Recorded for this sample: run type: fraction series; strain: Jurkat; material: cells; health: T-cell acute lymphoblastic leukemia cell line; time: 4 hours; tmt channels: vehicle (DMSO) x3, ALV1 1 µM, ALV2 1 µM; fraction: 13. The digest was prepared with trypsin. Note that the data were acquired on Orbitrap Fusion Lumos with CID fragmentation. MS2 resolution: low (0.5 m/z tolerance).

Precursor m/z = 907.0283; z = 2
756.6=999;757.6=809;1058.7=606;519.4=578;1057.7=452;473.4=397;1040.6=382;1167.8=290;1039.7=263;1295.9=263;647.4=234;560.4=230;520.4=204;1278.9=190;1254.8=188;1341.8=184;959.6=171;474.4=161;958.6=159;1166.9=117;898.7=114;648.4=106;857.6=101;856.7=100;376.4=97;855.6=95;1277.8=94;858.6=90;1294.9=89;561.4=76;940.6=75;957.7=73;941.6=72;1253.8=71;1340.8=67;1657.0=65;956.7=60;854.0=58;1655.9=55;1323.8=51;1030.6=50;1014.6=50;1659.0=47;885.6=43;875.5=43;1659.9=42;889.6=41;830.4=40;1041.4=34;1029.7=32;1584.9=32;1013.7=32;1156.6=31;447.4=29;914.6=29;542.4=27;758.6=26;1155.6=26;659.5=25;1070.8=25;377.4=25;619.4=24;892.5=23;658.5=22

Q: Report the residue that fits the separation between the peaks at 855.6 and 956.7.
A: Measured gap 101.1 versus residue mass 101.0: a match to threonine (T).

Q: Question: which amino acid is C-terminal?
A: K = lysine.

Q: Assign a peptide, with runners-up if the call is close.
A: (tmt)-SSDQPLTVPVSPK(tmt)
Confidence: confident

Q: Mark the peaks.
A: 376.4 [y1 or a2]; 473.4 [y2]; 474.4 [y2 iso1]; 519.4 [b3]; 520.4 [b3 iso1]; 542.4 [y3-H2O]; 560.4 [y3]; 561.4 [y3 iso1]; 619.4 [a4]; 647.4 [b4]; 648.4 [b4 iso1]; 659.5 [y4]; 756.6 [y5]; 855.6 [y6]; 857.6 [b6]; 940.6 [b7-H2O]; 956.7 [y7]; 958.6 [b7]; 1029.7 [a8]; 1039.7 [b8-H2O]; 1040.6 [b8-NH3]; 1057.7 [b8]; 1166.9 [y9]; 1253.8 [b10]; 1277.8 [y10-NH3]; 1294.9 [y10]; 1323.8 [b11-NH3]; 1340.8 [b11]

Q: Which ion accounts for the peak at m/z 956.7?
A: m/z 956.7 corresponds to y7, i.e. the last 7 residues (TVPVSPK), charge 1+.

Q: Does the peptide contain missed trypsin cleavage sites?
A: None.